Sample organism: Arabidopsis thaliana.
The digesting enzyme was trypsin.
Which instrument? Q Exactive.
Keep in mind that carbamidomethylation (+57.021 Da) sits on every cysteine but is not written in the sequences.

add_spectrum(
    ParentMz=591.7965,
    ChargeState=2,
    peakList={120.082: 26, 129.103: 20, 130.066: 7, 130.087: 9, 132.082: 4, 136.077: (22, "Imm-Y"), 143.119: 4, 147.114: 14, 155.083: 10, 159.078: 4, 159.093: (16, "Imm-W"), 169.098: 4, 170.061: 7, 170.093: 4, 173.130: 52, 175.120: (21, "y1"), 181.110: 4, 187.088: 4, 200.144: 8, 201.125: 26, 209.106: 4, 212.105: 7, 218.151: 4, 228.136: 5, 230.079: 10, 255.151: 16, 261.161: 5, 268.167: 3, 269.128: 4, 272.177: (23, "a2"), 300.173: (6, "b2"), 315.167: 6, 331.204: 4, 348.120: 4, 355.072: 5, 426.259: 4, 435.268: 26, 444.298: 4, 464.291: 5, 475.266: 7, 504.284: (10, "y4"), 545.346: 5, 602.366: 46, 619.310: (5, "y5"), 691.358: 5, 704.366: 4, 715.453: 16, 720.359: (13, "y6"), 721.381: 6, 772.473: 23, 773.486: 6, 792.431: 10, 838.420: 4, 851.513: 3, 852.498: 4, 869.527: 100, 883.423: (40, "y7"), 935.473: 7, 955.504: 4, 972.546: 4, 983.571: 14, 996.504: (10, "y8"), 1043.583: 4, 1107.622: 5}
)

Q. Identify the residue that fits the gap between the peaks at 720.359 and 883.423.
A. The residue mass of tyrosine (Y) is 163.063, which matches the gap of 163.064.

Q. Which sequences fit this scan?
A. WLYTDVTER (almost certain, 99%)

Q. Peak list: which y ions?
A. y1, y4, y5, y6, y7 and y8.